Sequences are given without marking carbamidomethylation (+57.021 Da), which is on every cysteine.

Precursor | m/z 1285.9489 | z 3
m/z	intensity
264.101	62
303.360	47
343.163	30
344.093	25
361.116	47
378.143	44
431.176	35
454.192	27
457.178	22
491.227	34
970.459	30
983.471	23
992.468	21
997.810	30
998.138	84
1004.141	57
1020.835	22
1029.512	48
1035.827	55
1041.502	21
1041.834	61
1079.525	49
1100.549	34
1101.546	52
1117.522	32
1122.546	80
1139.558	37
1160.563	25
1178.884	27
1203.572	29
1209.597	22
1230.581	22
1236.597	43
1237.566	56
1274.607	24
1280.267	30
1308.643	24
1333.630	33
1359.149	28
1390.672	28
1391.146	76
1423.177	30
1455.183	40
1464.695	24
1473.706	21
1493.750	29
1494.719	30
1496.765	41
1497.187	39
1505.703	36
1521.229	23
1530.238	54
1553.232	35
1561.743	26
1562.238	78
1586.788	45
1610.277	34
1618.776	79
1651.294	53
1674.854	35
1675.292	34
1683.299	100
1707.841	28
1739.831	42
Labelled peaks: 264.10 -> y2, 378.14 -> y3, 491.23 -> y4, 1274.61 -> y21++, 431.18 -> b4, 1029.51 -> b9, 1100.55 -> b10, 1308.64 -> b12, 1139.56 -> b20++, 1203.57 -> b21++, 1333.63 -> b23++, 1391.15 -> b24++, 1455.18 -> b25++, 1505.70 -> b26++, 1562.24 -> b27++, 1618.78 -> b28++, 1683.30 -> b29++, 1739.83 -> b30++, 361.12 -> y3-NH3, 1561.74 -> y13-NH3, 1497.19 -> b26-NH3++, 1553.23 -> b27-H2O++, 1610.28 -> b28-NH3++, 1280.27 -> parent-NH3+++
Candidate sequences:
* SIDDLEEKVAHAKEEN[Deamidated]LSMHQM[Oxidation]LDQTLLELNNM - likely
* SIDDLEEKVAHAKEENLSMHQ[Deamidated]M[Oxidation]LDQTLLELNNM - unlikely
Localization is not certain.
Observed mass: 3854.825 Da

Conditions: Source species: Homo sapiens. The study tests whether BBOX1, a carnitine-synthesis hydroxylase that is underexpressed in clear cell renal cell carcinoma, acts as a tumor suppressor. HA-tag immunoprecipitation followed by mass spectrometry was run on xenograft tumors grown from ccRCC cells with or without BBOX1 expression, to find BBOX1 binding partners. Recorded for this sample: material: cell-derived xenograft tumor; extract: HA-agarose immunoprecipitate, tryptic digest. Protease: trypsin. Tandem mass spectra were obtained on Q Exactive HF by means of HCD fragmentation.